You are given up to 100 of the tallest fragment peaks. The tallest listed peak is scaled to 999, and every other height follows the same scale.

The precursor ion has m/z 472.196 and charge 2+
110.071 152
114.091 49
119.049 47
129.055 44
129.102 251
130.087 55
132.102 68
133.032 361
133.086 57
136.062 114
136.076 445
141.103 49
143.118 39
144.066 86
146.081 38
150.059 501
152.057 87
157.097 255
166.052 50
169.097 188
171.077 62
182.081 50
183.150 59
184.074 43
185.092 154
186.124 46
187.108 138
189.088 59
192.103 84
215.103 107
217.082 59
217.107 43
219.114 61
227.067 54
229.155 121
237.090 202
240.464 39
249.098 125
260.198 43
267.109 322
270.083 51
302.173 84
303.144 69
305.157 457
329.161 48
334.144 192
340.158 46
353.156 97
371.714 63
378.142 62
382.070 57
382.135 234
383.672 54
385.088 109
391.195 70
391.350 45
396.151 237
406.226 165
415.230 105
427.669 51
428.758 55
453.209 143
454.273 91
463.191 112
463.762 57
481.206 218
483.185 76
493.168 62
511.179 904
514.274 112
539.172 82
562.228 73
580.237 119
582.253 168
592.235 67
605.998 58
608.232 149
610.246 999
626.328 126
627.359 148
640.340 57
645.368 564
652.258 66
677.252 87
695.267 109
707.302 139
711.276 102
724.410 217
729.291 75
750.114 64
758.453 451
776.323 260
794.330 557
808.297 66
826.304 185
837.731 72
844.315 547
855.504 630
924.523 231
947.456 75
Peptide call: VDEHEPSM (firm, 99%)
Elemental formula: C38H58N10O16S | Theoretical neutral mass: 942.3753 Da | Intensity explained: 41% | Backbone bonds with an ion: 6 of 7 | From protein: Nuclear factor interleukin-3-regulated protein (NFIL3, Q16649) | Protein's organism: Homo sapiens | Measured neutral mass: 942.377 Da | Residues whose order the peaks leave open: E3-H4
Fragment annotation: 150.059: y1; 237.090: y2; 334.144: y3; 463.191: y4; 729.291: y6; 844.315: y7; 215.103: b2; 481.206: b4; 610.246: b5; 707.302: b6; 794.330: b7; 711.276: y6-H2O; 826.304: y7-H2O; 592.235: b5-H2O; 776.323: b7-H2O; 187.108: a2; 453.209: a4; 582.253: a5; 378.142: internal EHE-H2O; 382.135: internal DEH; 396.151: internal EHE; 511.179: internal DEHE; 110.071: imm. H

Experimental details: Sample species: Homo sapiens. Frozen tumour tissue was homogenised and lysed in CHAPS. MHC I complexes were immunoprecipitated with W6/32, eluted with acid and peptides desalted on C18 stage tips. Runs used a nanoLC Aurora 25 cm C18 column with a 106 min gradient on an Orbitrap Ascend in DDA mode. The sample: material: primary tumor tissue (rectum); clinical group: rectum adenocarcinoma; extract: HLA class I peptides (W6/32 immunoprecipitation). The peptides were measured without protease digestion. Run on Orbitrap Ascend.